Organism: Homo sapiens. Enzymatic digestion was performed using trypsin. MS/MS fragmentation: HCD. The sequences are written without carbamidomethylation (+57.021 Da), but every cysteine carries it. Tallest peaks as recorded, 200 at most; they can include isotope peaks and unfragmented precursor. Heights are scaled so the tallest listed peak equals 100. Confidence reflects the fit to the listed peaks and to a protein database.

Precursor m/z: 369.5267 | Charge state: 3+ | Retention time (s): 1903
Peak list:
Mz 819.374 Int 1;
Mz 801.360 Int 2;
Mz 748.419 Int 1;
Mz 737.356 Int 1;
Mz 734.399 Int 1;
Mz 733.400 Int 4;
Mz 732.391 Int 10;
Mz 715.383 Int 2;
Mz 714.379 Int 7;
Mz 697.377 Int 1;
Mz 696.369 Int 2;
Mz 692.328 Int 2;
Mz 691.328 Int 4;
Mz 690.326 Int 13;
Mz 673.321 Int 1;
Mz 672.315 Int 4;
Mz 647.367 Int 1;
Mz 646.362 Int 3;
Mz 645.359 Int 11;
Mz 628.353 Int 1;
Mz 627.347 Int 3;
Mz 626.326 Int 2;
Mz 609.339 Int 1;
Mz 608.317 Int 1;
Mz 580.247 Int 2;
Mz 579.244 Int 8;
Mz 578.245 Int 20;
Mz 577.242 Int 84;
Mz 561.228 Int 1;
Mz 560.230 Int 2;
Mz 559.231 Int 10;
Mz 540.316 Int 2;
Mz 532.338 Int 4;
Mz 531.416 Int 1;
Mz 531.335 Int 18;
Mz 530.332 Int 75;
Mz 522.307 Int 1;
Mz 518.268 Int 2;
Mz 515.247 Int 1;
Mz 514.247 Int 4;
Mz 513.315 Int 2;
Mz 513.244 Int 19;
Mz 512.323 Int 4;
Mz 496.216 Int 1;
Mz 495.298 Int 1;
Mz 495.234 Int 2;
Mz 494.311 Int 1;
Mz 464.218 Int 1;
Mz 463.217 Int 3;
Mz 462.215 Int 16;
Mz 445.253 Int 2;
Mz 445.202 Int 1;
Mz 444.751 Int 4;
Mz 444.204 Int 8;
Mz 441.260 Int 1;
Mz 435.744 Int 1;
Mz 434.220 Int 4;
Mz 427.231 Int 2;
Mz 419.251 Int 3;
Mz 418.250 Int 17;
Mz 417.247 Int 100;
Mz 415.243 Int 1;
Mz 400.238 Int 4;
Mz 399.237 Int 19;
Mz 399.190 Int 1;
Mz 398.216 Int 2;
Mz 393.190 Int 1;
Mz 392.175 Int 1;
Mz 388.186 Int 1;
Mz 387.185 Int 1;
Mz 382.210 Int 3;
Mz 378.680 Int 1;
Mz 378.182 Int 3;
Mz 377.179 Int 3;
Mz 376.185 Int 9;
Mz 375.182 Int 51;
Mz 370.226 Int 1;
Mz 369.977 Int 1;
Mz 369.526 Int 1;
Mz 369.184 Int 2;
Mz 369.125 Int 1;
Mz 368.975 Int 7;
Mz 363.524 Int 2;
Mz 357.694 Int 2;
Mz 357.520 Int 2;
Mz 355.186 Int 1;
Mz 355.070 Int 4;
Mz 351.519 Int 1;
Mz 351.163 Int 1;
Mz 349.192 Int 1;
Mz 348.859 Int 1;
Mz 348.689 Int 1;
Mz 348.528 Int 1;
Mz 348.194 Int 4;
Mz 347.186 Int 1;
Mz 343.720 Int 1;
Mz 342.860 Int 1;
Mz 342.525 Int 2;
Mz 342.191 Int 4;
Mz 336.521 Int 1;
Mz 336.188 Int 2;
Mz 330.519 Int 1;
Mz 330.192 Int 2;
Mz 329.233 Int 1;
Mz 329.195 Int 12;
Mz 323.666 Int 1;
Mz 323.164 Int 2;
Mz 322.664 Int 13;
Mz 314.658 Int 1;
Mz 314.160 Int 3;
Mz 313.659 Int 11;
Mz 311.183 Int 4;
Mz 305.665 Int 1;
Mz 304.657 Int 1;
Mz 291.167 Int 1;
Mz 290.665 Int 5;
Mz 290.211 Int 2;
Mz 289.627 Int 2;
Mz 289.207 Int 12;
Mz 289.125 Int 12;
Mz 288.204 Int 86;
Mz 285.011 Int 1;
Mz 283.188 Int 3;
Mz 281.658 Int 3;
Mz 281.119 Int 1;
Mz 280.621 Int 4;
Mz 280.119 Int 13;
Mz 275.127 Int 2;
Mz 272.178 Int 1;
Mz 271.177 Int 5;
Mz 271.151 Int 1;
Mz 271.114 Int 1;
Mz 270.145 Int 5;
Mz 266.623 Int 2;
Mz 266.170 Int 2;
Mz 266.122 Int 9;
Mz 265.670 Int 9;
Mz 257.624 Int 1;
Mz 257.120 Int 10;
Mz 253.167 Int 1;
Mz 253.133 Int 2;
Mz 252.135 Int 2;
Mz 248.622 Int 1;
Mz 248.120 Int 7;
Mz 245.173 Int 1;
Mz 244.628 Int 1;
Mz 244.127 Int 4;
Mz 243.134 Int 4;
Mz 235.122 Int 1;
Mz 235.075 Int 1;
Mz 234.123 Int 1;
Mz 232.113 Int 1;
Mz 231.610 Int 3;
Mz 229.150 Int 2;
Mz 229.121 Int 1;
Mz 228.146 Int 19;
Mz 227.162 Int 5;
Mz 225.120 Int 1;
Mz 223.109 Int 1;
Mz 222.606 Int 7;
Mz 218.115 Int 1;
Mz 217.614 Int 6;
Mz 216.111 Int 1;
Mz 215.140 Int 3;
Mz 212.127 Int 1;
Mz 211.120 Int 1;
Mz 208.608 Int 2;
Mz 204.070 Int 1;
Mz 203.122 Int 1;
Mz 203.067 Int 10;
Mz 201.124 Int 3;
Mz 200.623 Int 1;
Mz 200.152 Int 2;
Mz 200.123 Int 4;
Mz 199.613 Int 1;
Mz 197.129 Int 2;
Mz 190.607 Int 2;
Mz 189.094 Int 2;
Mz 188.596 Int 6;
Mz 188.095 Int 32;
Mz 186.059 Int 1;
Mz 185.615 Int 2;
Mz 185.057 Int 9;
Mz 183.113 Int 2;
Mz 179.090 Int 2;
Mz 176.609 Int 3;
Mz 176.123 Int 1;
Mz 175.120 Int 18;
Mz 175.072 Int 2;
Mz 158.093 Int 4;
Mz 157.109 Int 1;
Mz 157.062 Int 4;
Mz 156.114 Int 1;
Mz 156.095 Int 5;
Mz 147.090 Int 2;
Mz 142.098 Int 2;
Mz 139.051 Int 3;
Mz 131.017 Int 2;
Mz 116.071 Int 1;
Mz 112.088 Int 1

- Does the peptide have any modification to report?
  Yes, it is modified: oxidation on M3.

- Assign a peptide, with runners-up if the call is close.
  RAM[Oxidation]SDLELR
ID confidence: 0.99
Runners-up: none found

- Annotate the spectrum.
  175.120 y_1; 288.204 y_2; 417.247 y_3; 530.332 y_4; 265.670 y_4++; 645.359 y_5; 732.391 y_6; 228.146 b_2; 375.182 b_3; 188.095 b_3++; 462.215 b_4; 231.610 b_4++; 577.242 b_5; 289.125 b_5++; 690.326 b_6; 819.374 b_7; 157.109 y_1-H2O; 158.093 y_1-NH3; 271.177 y_2-NH3; 399.237 y_3-H2O; 200.123 y_3-H2O++; 512.323 y_4-H2O; 627.347 y_5-H2O; 714.379 y_6-H2O; 357.694 y_6-H2O++; 211.120 b_2-NH3; 311.183 b_3-CH4SO; 179.090 b_3-H2O++; 398.216 b_4-CH4SO; 444.204 b_4-H2O; 222.606 b_4-H2O++; 513.244 b_5-CH4SO; 559.231 b_5-H2O; 280.119 b_5-H2O++; 626.326 b_6-CH4SO; 672.315 b_6-H2O; 801.360 b_7-H2O; 200.152 a_2; 347.186 a_3; 434.220 a_4; 348.194 prec-CH4SO+++; 363.524 prec-H2O+++; 369.526 prec+++; 175.072 internal SD-CO; 185.057 internal SD-H2O; 201.124 internal DL-CO; 203.067 internal SD; 215.140 internal LE-CO; 229.121 internal DL; 235.075 internal M[Oxidation]S; 243.134 internal LE; 112.088 imm. R-NH3; 176.123 y_1 isotope; 186.059 internal SD-H2O isotope; 188.596 b_3++ isotope; 200.623 y_3-H2O++ isotope; 204.070 internal SD isotope; 223.109 b_4-H2O++ isotope; 229.150 b_2 isotope; 232.113 b_4++ isotope; 266.170 y_4++ isotope; 272.178 y_2-NH3 isotope; 280.621 b_5-H2O++ isotope; 289.207 y_2 isotope; 289.627 b_5++ isotope; 290.211 y_2 2nd isotope; 348.528 prec-CH4SO+++ isotope; 348.859 prec-CH4SO+++ 2nd isotope; 349.192 prec-CH4SO+++ 3rd isotope; 376.185 b_3 isotope; 400.238 y_3-H2O isotope; 418.250 y_3 isotope; 419.251 y_3 2nd isotope; 463.217 b_4 isotope; 464.218 b_4 2nd isotope; 514.247 b_5-CH4SO isotope; 515.247 b_5-CH4SO 2nd isotope; 531.335 y_4 isotope; 532.338 y_4 2nd isotope; 560.230 b_5-H2O isotope; 578.245 b_5 isotope; 579.244 b_5 2nd isotope; 580.247 b_5 3rd isotope; 628.353 y_5-H2O isotope; 646.362 y_5 isotope; 647.367 y_5 2nd isotope; 673.321 b_6-H2O isotope; 691.328 b_6 isotope; 692.328 b_6 2nd isotope; 715.383 y_6-H2O isotope; 733.400 y_6 isotope; 734.399 y_6 2nd isotope